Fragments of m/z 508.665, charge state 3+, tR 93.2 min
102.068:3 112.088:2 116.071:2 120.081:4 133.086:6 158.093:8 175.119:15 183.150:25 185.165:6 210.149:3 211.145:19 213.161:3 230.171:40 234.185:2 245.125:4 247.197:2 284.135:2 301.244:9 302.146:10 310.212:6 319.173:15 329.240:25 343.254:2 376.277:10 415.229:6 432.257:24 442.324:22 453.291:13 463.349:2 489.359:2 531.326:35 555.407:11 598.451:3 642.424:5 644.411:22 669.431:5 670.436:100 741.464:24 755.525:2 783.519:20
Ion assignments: {"175.119": "y1 +R", "319.173": "y3 +GS", "432.257": "y4 +I", "531.326": "y5 +V", "644.411": "y6 +L", "741.464": "y7 +P", "329.240": "b1 +[TMT6plex]-V", "442.324": "b2 +I", "555.407": "b3 +L", "670.436": "b4 +D", "783.519": "b5 +L", "158.093": "y1-NH3", "245.125": "y2-NH3", "302.146": "y3-NH3", "415.229": "y4-NH3", "301.244": "a1", "755.525": "a5", "183.150": "int. LP-CO", "185.165": "int. LV-CO", "211.145": "int. LP", "213.161": "int. LV", "310.212": "int. PLV", "112.088": "imm. R-NH3", "230.171": "whole tag"}
Call: [TMT6plex]-VILDLPLVIGSR [secure]
Mods: a TMT 6/10/11-plex tag on the N-terminus
Elemental formula: C68[13C]4H127N16[15N]O18
Bonds covered: 10 of 11
Source protein: Thioredoxin-interacting protein (Txnip, Q8BG60)
Protein positions: 289-300
Residues the ladder does not order: G10-S11

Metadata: Sample from Mus musculus. Conditions of this sample: material: skeletal muscle. enzyme=trypsin. Which instrument? Q Exactive HF.